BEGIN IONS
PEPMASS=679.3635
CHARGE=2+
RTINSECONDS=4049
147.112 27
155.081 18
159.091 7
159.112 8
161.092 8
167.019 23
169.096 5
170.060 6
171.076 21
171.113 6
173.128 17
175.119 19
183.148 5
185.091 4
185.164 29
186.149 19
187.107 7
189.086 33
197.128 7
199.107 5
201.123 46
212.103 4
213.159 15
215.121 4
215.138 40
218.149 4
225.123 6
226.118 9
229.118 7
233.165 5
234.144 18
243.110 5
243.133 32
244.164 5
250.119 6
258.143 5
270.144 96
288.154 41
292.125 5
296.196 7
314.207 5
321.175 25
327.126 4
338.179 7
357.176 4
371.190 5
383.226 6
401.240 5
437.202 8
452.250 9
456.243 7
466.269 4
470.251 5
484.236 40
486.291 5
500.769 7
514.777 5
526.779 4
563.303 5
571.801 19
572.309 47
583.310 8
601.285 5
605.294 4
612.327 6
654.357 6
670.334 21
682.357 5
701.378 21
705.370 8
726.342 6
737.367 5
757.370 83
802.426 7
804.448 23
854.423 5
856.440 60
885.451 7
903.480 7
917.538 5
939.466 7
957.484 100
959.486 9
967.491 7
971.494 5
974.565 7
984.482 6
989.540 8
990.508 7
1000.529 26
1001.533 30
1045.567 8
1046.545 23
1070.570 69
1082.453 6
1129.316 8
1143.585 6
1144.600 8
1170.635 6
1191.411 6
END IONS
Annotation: y1 at 147.112 | internal SV-CO at 159.112 | a2 at 161.092 | internal SV-H2O at 169.096 | b2-H2O at 171.076 | internal TV-CO at 173.128 | internal VL-CO at 185.164 | internal SV at 187.107 | b2 at 189.086 | internal LT-H2O at 197.128 | internal TV at 201.123 | internal VL at 213.159 | internal LT at 215.138 | y2 at 234.144 | b3-H2O at 270.144 | b3 at 288.154 | internal VLT-H2O at 296.196 | internal VLT at 314.207 | y3 at 321.175 | b4-H2O at 383.226 | b4 at 401.240 | internal SSVY at 437.202 | y4 at 484.236 | y10-H2O^2 at 526.779 | y5 at 583.310 | y6 at 670.334 | y7 at 757.370 | y8 at 856.440 | y9-H2O at 939.466 | y9 at 957.484 | y10 at 1070.570
Proposed sequence: TSVLTVSSVYSSK (99%)
Mass error: -0.9 ppm | Intensity explained: 58% | Measured neutral mass: 1356.712 Da

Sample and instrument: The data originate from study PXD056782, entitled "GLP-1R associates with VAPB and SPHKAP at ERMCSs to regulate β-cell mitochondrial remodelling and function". Species of origin: Rattus norvegicus. The study asks how the activated GLP-1 receptor in pancreatic beta cells links to mitochondrial remodelling. Anti-FLAG co-immunoprecipitates from rat INS-1 832/3 cells stably expressing SNAP/FLAG-tagged human GLP-1R were analysed by label-free LC-MS/MS to define receptor interactors under vehicle versus brief agonist stimulation. Experimental condition: material: beta cell line (insulinoma cells); extract: anti-FLAG co-immunoprecipitate, on-bead tryptic digest. The proteins had been digested by trypsin. Recorded with HCD fragmentation (instrument: Q Exactive).